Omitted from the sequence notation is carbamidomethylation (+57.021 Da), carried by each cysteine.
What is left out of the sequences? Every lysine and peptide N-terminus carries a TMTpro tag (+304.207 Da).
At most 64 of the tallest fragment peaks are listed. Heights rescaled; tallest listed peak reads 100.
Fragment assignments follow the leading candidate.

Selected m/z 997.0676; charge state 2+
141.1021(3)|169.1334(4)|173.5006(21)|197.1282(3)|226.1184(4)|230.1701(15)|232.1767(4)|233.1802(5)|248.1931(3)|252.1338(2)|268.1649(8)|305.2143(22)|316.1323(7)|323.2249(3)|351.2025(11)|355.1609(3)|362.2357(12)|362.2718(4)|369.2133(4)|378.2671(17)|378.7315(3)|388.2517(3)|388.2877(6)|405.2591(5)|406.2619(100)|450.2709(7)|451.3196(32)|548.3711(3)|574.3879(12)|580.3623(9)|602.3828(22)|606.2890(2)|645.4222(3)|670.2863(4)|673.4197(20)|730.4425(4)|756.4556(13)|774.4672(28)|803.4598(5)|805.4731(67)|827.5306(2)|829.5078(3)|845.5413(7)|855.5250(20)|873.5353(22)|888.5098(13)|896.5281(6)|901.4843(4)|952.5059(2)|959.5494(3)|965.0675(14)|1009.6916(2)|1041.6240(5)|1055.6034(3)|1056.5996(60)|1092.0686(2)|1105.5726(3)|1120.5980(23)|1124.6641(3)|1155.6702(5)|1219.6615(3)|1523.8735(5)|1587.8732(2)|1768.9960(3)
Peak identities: [(451.3196, "y1 +K"), (580.3623, "y2 +E"), (805.4731, "y4 +PQ"), (952.5059, "y5 +M[Oxidation]"), (1120.5980, "y7 +PA"), (1219.6615, "y8 +V"), (1587.8732, "y12"), (406.2619, "b1 +T"), (602.3828, "b3 +PV"), (673.4197, "b4 +A"), (774.4672, "b5 +T"), (873.5353, "b6 +V"), (1041.6240, "b8 +PA"), (888.5098, "y5-CH4SO"), (959.5494, "y6-CH4SO"), (1056.5996, "y7-CH4SO"), (1155.6702, "y8-CH4SO"), (1523.8735, "y12-CH4SO"), (756.4556, "b5-H2O"), (855.5250, "b6-H2O"), (1124.6641, "b9-CH4SO"), (378.2671, "a1"), (574.3879, "a3"), (645.4222, "a4"), (845.5413, "a6"), (965.0675, "prec-CH4SO(2+)"), (169.1334, "PV-CO internal"), (197.1282, "PV internal"), (226.1184, "PQ internal"), (268.1649, "PVA internal"), (316.1323, "PAM[Oxidation] internal"), (355.1609, "PQE internal"), (369.2133, "PVAT internal"), (670.2863, "PAM[Oxidation]PQE internal"), (305.2143, "cleaved tag")]
Interpretation: TPVATVPAM[Oxidation]PQEK
P(correct): 0.99
Molecular formula: C76[13C]14H151N17[15N]4O26S | Calculated monoisotopic mass: 1992.1211 Da | Matched intensity: 79% | Backbone bonds with an ion: 9 of 12 | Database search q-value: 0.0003 | Measured neutral mass: 1992.121 Da | Order not fixed by the main ion series: P2-V3, P7-A8, P10-Q11

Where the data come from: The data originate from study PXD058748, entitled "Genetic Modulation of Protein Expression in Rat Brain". Sample species: Rattus norvegicus. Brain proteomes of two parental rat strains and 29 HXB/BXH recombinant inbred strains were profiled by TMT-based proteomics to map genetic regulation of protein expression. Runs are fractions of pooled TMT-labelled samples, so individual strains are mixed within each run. Conditions of this sample: material: whole brain. Digestion: trypsin. Spectra from Orbitrap Fusion, fragmentation method HCD.